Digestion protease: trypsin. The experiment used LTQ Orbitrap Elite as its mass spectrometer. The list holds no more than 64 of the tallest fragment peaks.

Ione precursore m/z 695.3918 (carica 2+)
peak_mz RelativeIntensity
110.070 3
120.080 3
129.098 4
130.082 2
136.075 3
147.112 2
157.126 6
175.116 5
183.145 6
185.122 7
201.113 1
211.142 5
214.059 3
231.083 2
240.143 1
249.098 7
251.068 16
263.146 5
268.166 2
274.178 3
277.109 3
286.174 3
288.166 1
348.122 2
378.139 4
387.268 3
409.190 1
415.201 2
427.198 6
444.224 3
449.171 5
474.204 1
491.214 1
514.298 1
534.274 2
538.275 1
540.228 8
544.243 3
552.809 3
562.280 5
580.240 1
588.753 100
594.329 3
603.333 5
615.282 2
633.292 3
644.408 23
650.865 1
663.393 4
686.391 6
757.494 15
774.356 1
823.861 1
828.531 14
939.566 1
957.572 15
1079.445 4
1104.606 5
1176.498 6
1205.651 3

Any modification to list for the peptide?
Yes, oxidation on M4.

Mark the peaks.
- 644.41: y6
- 757.49: y7
- 957.57: y9
- 828.53: y8
- 686.39: p-H2O 2+
- 603.33: y11 2+
- 175.12: y1
- 1104.61: y10
- 449.17: TM(+15.99)EA internal
- 663.39: p-CH4SO 2+
- 286.17: b3
- 552.81: y10 2+
- 1205.65: y11
- 633.29: b6
- 387.27: y3
- 594.33: y11-H2O 2+
- 544.24: b5-H2O
- 348.12: M(+15.99)EA internal
- 415.20: b4-H2O
- 615.28: b6-H2O
- 268.17: b3-H2O
- 650.87: y12-H2O 2+
- 491.21: LTM(+15.99)E internal
- 939.57: y9-H2O

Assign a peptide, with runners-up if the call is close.
ALTM(+15.99)EALGSIIVR, 0.99

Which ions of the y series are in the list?
y1, y3, y6, y7, y8, y9, y10 and y11.

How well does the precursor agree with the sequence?
The calculated value is m/z 695.3921, and the resulting error is -0.5 ppm.

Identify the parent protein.
cystathionine beta-synthase (HPBE_LOCUS9388, A0A3P7YT43), residues 216 to 228.